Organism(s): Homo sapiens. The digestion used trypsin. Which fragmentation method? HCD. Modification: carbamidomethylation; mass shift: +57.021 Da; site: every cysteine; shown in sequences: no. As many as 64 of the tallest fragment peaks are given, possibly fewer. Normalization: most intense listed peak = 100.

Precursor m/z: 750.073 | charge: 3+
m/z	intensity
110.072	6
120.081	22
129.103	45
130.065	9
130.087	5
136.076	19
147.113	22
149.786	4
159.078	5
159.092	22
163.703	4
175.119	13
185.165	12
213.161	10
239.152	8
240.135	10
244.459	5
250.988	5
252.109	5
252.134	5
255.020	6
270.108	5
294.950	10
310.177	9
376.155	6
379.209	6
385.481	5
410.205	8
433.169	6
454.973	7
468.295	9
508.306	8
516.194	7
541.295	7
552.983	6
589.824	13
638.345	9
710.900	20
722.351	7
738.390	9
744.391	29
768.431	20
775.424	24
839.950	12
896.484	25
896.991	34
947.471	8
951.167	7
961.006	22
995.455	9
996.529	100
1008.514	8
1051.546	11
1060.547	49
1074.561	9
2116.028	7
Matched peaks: y1 (175.12); y9^2 (508.31); y12^2 (710.90); y13^2 (775.42); y14^2 (839.95); y15^2 (896.48); y16^2 (961.01); y17^2 (996.53); y18^2 (1060.55); y18-H2O^2 (1051.55); b2-H2O (239.15); b2-NH3 (240.14); precursor-NH3^3 (744.39); imm(Y) (136.08); y15^2 M+1 (896.99)
Candidates:
1. KQAELEEIYESSIRGVQLR | very high
Modified residues: none; Elemental formula: C97H162N28O33; Calculated mass: 2247.1859 Da; Intensity explained: 50%; Bond coverage: 9 of 18; Source protein: Adhesion G protein-coupled receptor E5 (ADGRE5, P48960); Protein's organism: Homo sapiens; Neutral mass: 2247.197 Da